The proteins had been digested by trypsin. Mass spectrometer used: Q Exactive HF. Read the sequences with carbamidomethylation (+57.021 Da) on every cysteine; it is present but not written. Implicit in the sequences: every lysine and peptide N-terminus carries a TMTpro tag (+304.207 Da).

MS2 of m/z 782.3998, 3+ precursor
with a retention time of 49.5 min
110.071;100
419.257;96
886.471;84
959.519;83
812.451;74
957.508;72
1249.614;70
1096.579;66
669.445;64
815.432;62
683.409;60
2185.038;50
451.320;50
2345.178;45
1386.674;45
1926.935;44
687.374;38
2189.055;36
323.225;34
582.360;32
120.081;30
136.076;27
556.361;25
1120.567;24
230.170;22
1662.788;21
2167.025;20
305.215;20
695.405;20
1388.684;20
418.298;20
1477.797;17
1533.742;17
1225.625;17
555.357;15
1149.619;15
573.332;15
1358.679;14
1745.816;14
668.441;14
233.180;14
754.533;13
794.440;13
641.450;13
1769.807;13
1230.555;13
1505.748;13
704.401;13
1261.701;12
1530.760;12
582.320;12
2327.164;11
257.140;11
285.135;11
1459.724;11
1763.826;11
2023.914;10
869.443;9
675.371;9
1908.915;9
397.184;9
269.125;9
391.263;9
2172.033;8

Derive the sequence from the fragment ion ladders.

The uncharged mass of the precursor at m/z 782.3998 (3+) is 2344.178 Da.

Start at 19.018 (water plus a proton) and follow the y series from the C-terminus:
y1 451.320: +432.302 = K(+304.21)
y2 582.360: +131.040 = M
y3 683.409: +101.049 = T
y4 812.451: +129.042 = E
y5 959.519: +147.068 = F
y6 1096.579: +137.060 = H
y7 1225.625: +129.046 = E
y8 1388.684: +163.059 = Y
y9 1459.724: +71.040 = A
y10 1530.760: +71.036 = A
y(n) 1926.935: +396.175 = an unread stretch
The last y ion falls 418.25 short of MH+, which corresponds to N with the terminal +304.21

The b series goes from the N-terminus, and its starting value is a proton (1.007):
b1 419.257: +418.250 = N with the terminal +304.21
b3 573.332: +154.075 = maybe G + P; order not shown
b4 687.374: +114.042 = N
b5 815.432: +128.058 = Q
b6 886.471: +71.039 = A
b7 957.508: +71.037 = A
b8 1120.567: +163.059 = Y
b9 1249.614: +129.047 = E
b10 1386.674: +137.060 = H
b11 1533.742: +147.068 = F
b12 1662.788: +129.046 = E
b13 1763.826: +101.038 = T
What is left from the last b ion to MH+ less water: 563.35 = maybe K(+304.21) + M; order not shown

Together the steps give N[gap 154.075]NQAAYEHFETMK, with each open stretch written as its mass.

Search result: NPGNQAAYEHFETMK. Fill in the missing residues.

- PG: calculated 154.074, observed 154.075
Calculated mass 2344.177 Da; observed 2344.178 Da.

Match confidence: 0.99
Peak assignments: 451.32: y1 | 582.36: y2 | 683.41: y3 | 812.45: y4 | 959.52: y5 | 1096.58: y6 | 1225.63: y7 | 1388.68: y8 | 1459.72: y9 | 1530.76: y10 | 1926.94: y14 | 419.26: b1 | 573.33: b3 | 687.37: b4 | 815.43: b5 | 886.47: b6 | 957.51: b7 | 1120.57: b8 | 1249.61: b9 | 1386.67: b10 | 1533.74: b11 | 1662.79: b12 | 1763.83: b13 | 794.44: y4-18 | 1908.92: y14-18 | 869.44: b6-17 | 1745.82: b13-18 | 391.26: a1 | 1358.68: a10 | 1505.75: a11 | 2345.18: parent | 257.14: internal HF-28 | 269.13: internal PGN | 285.14: internal HF | 397.18: internal PGNQ | 110.07: imm H | 120.08: imm F | 136.08: imm Y | 305.22: whole tag